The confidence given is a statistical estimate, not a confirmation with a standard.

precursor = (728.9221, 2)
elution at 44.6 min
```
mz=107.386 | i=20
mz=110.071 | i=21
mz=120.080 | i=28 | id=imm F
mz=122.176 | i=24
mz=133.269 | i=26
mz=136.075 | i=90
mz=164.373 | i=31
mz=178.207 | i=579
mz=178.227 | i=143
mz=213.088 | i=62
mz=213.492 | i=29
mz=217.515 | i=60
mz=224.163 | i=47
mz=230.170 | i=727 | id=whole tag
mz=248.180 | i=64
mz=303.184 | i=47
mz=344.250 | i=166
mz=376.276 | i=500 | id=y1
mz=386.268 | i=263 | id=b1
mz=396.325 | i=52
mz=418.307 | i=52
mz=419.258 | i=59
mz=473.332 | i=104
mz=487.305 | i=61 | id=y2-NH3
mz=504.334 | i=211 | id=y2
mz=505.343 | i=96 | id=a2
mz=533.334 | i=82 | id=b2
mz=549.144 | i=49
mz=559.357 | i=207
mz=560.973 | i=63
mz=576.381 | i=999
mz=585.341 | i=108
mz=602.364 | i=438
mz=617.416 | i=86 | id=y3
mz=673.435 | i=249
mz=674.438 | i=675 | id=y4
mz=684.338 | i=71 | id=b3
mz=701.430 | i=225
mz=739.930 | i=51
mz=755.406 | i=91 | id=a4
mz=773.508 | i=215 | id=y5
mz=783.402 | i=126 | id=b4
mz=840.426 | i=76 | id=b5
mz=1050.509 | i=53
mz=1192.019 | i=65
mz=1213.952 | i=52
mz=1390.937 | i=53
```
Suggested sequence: [TMT6plex]-RFC[Trioxidation]VGLQK[TMT6plex] (90%)
Mods: a TMT 6/10/11-plex tag on the N-terminus, trioxidation on C3 and a TMT 6/10/11-plex tag on K8; Formula: C58[13C]8H111N15[15N]2O17S; Calculated monoisotopic mass: 1455.8274 Da; Intensity explained: 44%; Bonds covered: 7 of 7; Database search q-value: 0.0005; Species: Mus musculus; Order taken from the database: none

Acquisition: The sample material stems from Mus musculus. The sample: run type: fraction series; material: tibialis anterior muscle. The digesting enzyme was trypsin. Which instrument and fragmentation? LTQ Orbitrap Elite and HCD.